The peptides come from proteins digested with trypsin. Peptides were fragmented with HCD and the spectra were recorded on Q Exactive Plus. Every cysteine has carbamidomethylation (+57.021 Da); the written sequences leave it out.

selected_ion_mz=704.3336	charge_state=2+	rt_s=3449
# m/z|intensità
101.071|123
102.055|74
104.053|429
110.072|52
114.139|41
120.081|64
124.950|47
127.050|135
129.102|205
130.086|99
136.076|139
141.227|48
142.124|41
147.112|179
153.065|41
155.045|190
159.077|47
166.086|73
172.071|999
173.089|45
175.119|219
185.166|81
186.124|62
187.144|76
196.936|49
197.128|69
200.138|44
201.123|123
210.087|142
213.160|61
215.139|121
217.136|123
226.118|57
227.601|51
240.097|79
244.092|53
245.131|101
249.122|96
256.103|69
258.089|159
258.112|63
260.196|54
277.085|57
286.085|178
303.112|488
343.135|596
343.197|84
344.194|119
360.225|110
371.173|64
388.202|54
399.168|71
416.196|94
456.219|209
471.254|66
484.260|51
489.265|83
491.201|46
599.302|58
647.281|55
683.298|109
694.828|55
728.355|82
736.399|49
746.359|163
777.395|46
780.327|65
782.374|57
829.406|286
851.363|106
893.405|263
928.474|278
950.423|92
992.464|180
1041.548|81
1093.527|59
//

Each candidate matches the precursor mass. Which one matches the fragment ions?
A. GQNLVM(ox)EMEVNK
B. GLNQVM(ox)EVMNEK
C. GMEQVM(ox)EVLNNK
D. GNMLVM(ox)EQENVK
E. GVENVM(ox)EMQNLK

D, i.e. GNMLVM(ox)EQENVK. Ion matches (b and y): 3 for A, 1 for B, 1 for C, 8 for D and 2 for E.

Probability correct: 99%
Fragment matches: imm(Q) at 101.071, imm(E) at 102.055, imm(M) at 104.053, y1-H2O at 129.102, y1-NH3 at 130.086, y1 at 147.112, b2-NH3 at 155.045, b2 at 172.071, b3-NH3 at 286.085, b3 at 303.112, y3-NH3 at 343.197, y3 at 360.225, a4 at 388.202, b4-NH3 at 399.168, b4 at 416.196, y4-H2O at 471.254, y4 at 489.265, y6-H2O at 728.355, y7-CH4SO at 829.406, y7 at 893.405, y8-CH4SO at 928.474, y8 at 992.464